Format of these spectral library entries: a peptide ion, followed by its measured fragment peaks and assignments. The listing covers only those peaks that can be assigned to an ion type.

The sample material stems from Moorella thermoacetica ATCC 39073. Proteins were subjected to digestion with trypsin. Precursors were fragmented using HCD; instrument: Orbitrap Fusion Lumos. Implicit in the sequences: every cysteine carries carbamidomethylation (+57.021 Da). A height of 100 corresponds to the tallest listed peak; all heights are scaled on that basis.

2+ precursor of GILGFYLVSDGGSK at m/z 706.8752
<peaks>
120.081 : 30 "imm F"
129.103 : 7 "y1-18"
130.086 : 5 "y1-17"
136.076 : 23 "imm Y"
143.118 : 72 "a2"
147.113 : 7 "y1"
171.113 : 42 "b2"
249.160 : 6 "internal YL-28"
273.159 : 13 "y3-18"
277.155 : 6 "internal YL"
283.144 : 9 "internal FY-28"
284.197 : 20 "b3"
291.167 : 6 "y3"
311.139 : 8 "internal FY"
313.224 : 6 "a4"
318.182 : 12 "internal LGF"
330.179 : 5 "y4-18"
341.218 : 11 "b4"
348.188 : 45 "y4"
368.161 : 20 "internal GFY"
463.215 : 18 "y5"
481.245 : 16 "internal LGFY"
532.240 : 6 "y6-18"
550.247 : 77 "y6"
649.315 : 80 "y7"
762.400 : 78 "y8"
907.457 : 5 "y9-18"
925.463 : 100 "y9"
1072.534 : 34 "y10"
1111.541 : 6 "y11-18"
1129.554 : 95 "y11"
1242.643 : 23 "y12"
</peaks>
Posterior probability: 0.99